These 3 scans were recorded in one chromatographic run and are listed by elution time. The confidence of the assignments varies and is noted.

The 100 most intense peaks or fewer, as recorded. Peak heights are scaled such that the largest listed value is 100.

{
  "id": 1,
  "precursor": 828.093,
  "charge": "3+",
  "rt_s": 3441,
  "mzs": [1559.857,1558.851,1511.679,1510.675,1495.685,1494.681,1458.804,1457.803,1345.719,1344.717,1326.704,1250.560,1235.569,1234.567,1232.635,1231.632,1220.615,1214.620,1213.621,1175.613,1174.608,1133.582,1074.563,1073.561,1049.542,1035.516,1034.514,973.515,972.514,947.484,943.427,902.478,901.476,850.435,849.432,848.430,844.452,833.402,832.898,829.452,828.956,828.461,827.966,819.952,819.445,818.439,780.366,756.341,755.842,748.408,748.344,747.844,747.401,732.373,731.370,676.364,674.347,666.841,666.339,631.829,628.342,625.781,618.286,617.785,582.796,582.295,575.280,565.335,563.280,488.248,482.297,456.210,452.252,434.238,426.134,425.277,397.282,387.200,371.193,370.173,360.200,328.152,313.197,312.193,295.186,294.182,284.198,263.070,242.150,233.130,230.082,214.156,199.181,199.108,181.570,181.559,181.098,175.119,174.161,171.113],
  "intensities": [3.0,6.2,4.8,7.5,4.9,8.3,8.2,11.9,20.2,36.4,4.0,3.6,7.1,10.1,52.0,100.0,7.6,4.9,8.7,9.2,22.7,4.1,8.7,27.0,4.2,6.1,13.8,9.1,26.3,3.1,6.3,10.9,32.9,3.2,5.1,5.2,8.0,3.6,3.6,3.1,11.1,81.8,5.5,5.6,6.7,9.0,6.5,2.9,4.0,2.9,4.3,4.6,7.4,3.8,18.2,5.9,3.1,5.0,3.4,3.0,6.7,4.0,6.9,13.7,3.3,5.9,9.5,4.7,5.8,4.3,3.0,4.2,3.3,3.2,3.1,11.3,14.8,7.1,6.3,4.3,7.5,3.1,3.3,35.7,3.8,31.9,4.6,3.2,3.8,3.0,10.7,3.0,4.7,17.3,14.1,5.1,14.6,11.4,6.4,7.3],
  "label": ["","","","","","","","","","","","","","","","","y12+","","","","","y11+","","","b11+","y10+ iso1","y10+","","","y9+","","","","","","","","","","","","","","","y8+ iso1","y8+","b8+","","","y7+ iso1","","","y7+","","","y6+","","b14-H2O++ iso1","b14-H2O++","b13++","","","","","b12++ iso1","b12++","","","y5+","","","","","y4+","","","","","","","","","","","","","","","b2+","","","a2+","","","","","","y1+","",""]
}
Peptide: K(ac)ATDGGAHGVINVSVSEAAIEASTR
How sure: 90%
Alternatives: nothing close
Elemental formula: C103H172N32O39
Theoretical neutral mass: 2481.2459 Da
Backbone bonds with an ion: 14 of 24
Protein's organism: Saccharomyces cerevisiae
Cleavage: one end was not made by the enzyme
Residues whose order the peaks leave open: K1-A2, T3-H8, G9-I11, A22-T24

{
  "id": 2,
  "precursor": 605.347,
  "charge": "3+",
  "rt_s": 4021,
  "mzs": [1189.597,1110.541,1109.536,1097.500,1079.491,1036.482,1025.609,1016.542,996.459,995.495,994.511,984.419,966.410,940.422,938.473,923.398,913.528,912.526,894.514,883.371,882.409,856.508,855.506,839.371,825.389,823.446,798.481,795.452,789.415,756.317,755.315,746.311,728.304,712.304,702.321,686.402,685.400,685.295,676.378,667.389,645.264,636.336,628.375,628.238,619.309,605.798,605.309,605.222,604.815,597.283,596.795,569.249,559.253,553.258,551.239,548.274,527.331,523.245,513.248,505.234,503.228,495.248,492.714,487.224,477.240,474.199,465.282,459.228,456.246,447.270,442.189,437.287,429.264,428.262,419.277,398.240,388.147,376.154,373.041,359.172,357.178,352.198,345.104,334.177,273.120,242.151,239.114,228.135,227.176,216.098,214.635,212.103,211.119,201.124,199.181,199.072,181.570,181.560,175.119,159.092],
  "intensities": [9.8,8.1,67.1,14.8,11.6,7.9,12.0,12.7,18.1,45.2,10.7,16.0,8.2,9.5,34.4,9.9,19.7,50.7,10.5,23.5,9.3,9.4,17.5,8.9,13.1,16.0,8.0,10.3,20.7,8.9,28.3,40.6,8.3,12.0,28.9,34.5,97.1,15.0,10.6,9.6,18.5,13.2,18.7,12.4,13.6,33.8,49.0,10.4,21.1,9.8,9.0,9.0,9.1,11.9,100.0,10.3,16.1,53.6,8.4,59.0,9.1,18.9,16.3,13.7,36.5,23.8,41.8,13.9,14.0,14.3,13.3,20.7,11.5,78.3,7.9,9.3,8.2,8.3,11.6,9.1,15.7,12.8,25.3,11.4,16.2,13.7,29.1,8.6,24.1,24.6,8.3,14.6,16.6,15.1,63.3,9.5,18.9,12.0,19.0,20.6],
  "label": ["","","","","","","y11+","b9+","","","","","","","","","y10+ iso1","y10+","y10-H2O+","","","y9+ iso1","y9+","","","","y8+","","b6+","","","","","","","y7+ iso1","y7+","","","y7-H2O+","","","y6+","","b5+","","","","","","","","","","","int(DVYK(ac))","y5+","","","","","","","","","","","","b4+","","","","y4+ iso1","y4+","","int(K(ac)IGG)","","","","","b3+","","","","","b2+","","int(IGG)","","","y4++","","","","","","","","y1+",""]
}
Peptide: LQDVYK(ac)IGGIGTVPVGR
How sure: 99%
Alternatives: nothing close
Elemental formula: C82H136N22O24
Theoretical neutral mass: 1813.0098 Da
Backbone bonds with an ion: 13 of 16
Protein's organism: Saccharomyces cerevisiae
Cleavage: one end was not made by the enzyme
Residues whose order the peaks leave open: L1-Q2, P14-G16

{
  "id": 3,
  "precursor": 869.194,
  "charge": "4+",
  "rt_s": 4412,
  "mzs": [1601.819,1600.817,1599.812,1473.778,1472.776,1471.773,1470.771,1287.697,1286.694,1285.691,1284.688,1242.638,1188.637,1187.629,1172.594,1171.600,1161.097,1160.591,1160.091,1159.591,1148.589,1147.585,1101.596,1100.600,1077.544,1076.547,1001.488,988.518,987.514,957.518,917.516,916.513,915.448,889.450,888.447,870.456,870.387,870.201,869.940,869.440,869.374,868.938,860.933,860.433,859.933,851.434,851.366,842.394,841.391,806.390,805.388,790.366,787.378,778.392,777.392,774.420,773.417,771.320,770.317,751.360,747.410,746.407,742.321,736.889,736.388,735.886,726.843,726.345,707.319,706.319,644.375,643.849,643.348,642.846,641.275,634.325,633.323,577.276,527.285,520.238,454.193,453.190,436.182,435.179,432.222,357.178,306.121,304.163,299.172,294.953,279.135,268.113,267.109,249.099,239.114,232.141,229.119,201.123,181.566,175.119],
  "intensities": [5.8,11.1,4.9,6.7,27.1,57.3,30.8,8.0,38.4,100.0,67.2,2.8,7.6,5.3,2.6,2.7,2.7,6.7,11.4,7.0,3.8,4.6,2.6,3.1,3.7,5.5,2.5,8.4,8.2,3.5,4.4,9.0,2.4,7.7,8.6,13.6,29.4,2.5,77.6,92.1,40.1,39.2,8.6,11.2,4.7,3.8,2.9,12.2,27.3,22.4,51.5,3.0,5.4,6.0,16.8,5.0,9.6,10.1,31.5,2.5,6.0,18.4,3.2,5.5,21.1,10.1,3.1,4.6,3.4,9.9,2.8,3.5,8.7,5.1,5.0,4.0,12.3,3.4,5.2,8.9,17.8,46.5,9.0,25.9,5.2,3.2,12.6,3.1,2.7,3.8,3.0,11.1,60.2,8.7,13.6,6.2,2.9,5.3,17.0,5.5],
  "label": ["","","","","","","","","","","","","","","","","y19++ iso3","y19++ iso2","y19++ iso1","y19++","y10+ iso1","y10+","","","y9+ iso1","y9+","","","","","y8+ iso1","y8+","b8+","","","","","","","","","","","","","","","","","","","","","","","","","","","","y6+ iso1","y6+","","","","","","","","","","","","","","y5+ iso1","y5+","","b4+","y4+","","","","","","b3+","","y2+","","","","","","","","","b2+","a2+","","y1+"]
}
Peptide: DIQK(ac)TTADLQPQQVHTFYK(ac)AC(cam)GIIISEER
How sure: 40%
Alternatives: nothing close

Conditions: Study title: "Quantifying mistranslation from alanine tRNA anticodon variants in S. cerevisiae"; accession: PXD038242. The sample was prepared from Saccharomyces cerevisiae. The study measures how much alanine is wrongly incorporated into yeast proteins when cells express one of 57 alanine tRNAs with altered anticodons. Each strain carries a single-copy plasmid with one tRNA variant under doxycycline induction, and the proteome is analysed by LC-MS/MS to detect substitutions of the codon-specified amino acid by alanine. The sample: material: cells; medium: medium lacking leucine and uracil. The protease here was trypsin. Acquired on Orbitrap Eclipse with HCD.